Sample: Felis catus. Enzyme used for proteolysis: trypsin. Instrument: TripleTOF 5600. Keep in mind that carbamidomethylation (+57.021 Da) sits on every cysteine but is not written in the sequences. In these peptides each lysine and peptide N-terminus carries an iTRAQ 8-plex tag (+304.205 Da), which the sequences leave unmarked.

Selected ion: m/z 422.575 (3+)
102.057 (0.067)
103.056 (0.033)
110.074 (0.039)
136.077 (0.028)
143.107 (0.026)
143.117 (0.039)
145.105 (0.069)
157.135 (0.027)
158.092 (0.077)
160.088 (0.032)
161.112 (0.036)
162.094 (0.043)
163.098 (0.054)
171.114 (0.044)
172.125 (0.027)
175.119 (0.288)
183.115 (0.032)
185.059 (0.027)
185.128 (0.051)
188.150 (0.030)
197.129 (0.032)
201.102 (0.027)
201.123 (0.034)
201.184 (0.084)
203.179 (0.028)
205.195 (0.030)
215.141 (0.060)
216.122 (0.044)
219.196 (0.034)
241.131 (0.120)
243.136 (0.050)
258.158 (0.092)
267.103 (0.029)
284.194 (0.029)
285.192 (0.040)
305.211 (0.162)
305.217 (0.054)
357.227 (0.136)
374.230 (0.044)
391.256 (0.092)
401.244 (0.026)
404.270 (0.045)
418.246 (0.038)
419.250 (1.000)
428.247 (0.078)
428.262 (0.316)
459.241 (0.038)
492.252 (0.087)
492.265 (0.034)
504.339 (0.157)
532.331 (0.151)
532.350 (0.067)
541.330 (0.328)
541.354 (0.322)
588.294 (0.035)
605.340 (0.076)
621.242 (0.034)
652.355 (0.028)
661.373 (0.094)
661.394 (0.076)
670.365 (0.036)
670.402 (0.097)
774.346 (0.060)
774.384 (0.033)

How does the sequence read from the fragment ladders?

Given a precursor m/z of 422.575 and a charge of 3+, the neutral mass equals 1264.703 Da.

y ions: C-terminus first, starting mass water plus a proton (19.018):
y1 175.119: +156.101 = R
y? 492.265: +317.146 = unidentified residues
y? 605.340: +113.075 = L/I
Beyond the last y ion, up to the whole peptide (MH+): 660.37 = unidentified residues

Start at 1.007 (a proton) and follow the b series from the N-terminus:
b1 419.250: +418.243 = N with the terminal +304.21
b2 532.331: +113.081 = L/I
b3 661.373: +129.042 = E

Putting the steps together: NLEL[317.146]R. This is not a full sequence. Mass does not tell L from I, so L stands for either.

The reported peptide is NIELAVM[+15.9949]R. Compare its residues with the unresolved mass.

317.146: AVM[+15.9949], 317.141 by calculation
The peptide's calculated mass is 1264.712 Da.

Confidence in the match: 0.98
Matched peaks:
419.250  b1
175.119  y1
305.211  cleaved tag
504.339  a2
532.331  b2
661.373  b3
391.256  a1
158.092  y1-NH3
605.340  y5
492.265  y4
284.194  int(LAV)
401.244  prec-CH4SO+++